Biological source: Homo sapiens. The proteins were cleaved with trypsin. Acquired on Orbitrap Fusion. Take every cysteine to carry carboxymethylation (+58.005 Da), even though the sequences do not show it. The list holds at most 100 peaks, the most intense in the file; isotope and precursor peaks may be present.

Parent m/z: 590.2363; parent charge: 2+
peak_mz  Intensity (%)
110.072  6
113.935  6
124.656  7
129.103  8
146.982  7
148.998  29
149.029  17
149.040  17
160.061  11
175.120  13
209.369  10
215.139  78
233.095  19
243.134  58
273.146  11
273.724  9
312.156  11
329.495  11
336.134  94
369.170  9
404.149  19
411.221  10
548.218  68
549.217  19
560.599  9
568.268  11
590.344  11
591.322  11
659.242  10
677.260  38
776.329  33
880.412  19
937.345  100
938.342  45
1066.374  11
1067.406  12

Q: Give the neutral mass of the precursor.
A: The neutral mass is 1178.458 Da, from (m/z − 1.00728) × 2.

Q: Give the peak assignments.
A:
| m/z | ion |
|---|---|
| 175.120 | y1 |
| 215.139 | a2 |
| 243.134 | b2 |
| 336.134 | y2 |
| 404.149 | b3 |
| 548.218 | y4 |
| 549.217 | y4+i |
| 659.242 | y5-H2O |
| 677.260 | y5 |
| 776.329 | y6 |
| 937.345 | y7 |
| 938.342 | y7+i |
| 1066.374 | y8 |

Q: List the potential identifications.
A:
1. LECVEPN(deam)CR (0.99)

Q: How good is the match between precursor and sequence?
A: Theoretical m/z = 590.2365, thus error = -0.3 ppm.

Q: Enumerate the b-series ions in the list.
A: b2 and b3.